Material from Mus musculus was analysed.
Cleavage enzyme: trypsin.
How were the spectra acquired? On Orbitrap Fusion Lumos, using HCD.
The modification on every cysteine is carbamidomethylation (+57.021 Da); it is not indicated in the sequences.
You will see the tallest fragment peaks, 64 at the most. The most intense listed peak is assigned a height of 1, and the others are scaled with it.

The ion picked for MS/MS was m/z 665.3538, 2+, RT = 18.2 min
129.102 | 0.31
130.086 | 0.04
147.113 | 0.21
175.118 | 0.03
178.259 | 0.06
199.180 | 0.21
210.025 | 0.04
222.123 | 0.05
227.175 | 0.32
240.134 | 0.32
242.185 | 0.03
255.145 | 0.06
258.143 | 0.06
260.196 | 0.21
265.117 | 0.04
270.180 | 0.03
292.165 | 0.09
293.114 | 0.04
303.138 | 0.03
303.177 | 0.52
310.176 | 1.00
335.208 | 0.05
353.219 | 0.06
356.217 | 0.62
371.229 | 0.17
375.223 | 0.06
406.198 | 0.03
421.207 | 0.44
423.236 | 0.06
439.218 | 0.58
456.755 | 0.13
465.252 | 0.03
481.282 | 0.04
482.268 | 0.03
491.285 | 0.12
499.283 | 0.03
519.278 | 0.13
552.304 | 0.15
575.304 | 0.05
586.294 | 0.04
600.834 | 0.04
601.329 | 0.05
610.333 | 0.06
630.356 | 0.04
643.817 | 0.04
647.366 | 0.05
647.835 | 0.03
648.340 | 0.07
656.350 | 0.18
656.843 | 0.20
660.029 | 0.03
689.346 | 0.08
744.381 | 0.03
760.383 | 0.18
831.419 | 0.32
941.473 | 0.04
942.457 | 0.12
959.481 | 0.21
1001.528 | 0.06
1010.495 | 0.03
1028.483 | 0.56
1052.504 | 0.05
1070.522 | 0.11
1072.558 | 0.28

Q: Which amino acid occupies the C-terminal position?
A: Lysine, K.

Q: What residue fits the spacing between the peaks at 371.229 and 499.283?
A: The spacing comes out at 128.054. That corresponds to glutamine (Q), residue mass 128.059.

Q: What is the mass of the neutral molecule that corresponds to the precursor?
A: 1328.693 Da, calculated as (m/z − 1.00728) × 2.

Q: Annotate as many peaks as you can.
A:
| m/z | ion |
|---|---|
| 129.102 | y1-H2O |
| 130.086 | y1-NH3 |
| 147.113 | y1 |
| 240.134 | b2-H2O |
| 242.185 | y2-H2O |
| 258.143 | b2 |
| 260.196 | y2 |
| 353.219 | b3-H2O |
| 371.229 | b3 |
| 375.223 | y3 |
| 481.282 | b4-H2O |
| 499.283 | b4 |
| 575.304 | y5 |
| 600.834 | y11(2+) |
| 656.350 | p-H2O(2+) |
| 656.843 | p-NH3(2+) |
| 689.346 | y6 |
| 760.383 | y7 |
| 831.419 | y8 |
| 941.473 | y9-H2O |
| 942.457 | y9-NH3 |
| 959.481 | y9 |
| 1052.504 | b10-H2O |
| 1072.558 | y10 |

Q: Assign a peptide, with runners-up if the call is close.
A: EKLQAANAEDIK
Conf.: 99%
Could also be: nothing close